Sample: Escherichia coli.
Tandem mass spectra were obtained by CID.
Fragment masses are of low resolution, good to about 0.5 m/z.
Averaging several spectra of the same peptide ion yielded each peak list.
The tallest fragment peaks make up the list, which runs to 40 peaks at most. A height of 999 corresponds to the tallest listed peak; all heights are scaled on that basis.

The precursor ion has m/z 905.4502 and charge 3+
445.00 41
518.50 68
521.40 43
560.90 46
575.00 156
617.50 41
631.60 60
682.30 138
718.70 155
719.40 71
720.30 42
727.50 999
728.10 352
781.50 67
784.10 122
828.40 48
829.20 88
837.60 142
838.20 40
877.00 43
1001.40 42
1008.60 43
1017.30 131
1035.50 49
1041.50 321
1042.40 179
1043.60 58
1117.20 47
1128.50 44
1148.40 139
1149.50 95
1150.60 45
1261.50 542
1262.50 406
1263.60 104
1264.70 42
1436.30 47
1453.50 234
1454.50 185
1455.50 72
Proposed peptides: {"IPAWDHPALFIPGGNSPYVSEQYR": "strong, 90%"}
Chemical formula: C127H180N32O35; Calculated mass: 2713.3289 Da; Explained intensity: 83%; Backbone bonds with an ion: 7 of 23; Protein match: Esterase YbfF (ybfF, P75736); Species: Escherichia coli
Fragment assignments: y8 2+ = 521.40 | b10 2+ = 575.00 | b11 2+ = 631.60 | y5 = 682.30 | y13-NH3 2+ or y13-H2O 2+ = 718.70 | y13 2+ = 727.50 | b14-H2O 2+ = 728.10 | y6 = 781.50 | y14 2+ = 784.10 | b16-H2O 2+ = 828.40 | b16 2+ = 837.60 | b17-H2O 2+ = 877.00 | b9 = 1001.40 | b19 2+ = 1017.30 | y8 = 1041.50 | y8 M+1 = 1042.40 | y9 = 1128.50 | b10 = 1148.40 | b10 M+1 = 1149.50 | b11 = 1261.50 | b11 M+1 = 1262.50 | y13 = 1453.50 | y13 M+1 = 1454.50